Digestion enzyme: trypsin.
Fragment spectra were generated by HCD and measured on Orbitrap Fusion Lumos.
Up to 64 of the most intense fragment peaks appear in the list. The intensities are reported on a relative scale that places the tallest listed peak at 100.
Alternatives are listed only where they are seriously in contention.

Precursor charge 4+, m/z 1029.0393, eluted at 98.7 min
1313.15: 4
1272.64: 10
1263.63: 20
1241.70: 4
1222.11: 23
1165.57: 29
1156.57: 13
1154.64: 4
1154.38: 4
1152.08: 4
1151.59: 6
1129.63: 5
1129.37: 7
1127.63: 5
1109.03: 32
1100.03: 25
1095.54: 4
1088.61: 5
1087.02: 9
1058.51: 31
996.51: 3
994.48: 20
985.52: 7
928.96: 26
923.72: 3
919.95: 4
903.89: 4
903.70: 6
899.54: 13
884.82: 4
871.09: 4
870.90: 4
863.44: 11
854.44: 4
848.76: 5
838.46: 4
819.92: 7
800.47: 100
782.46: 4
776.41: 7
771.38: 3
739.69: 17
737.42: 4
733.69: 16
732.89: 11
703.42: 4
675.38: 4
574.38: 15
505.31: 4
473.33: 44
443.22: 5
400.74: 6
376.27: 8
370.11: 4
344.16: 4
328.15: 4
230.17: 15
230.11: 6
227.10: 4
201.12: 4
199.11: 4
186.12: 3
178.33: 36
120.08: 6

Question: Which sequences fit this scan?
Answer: [TMT6plex]-FQAEASEK[TMT6plex]DSSSMMQTLLTVTQNVEVPETPK[TMT6plex]
Conf.: 0.99

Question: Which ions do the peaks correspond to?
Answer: 376.27 (y1), 473.33 (y2), 574.38 (y3), 703.42 (y4), 800.47 (y5), 400.74 (y5++), 899.54 (y6), 1241.70 (y9), 776.41 (b5), 863.44 (b6), 675.38 (b8++), 732.89 (b9++), 819.92 (b11++), 928.96 (b13++), 994.48 (b14++), 1058.51 (b15++), 1109.03 (b16++), 1165.57 (b17++), 1222.11 (b18++), 1272.64 (b19++), 782.46 (y5-H2O), 854.44 (b12-H2O++), 919.95 (b13-H2O++), 1100.03 (b16-H2O++), 1156.57 (b17-H2O++), 1263.63 (b19-H2O++), 199.11 (internal TP), 201.12 (internal TV), 227.10 (internal PE), 230.11 (internal QT), 328.15 (internal PET), 344.16 (internal TQN), 443.22 (internal VTQN), 120.08 (immonium F), 230.17 (cleaved tag)

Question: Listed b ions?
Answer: b5, b6, b8, b9, b11, b13, b14, b15, b16, b17, b18 and b19.

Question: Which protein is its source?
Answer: Melanoma-associated antigen D2 (MAGED2, Q9UNF1), residues 14 to 44.

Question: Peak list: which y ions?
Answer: y1, y2, y3, y4, y5, y6 and y9.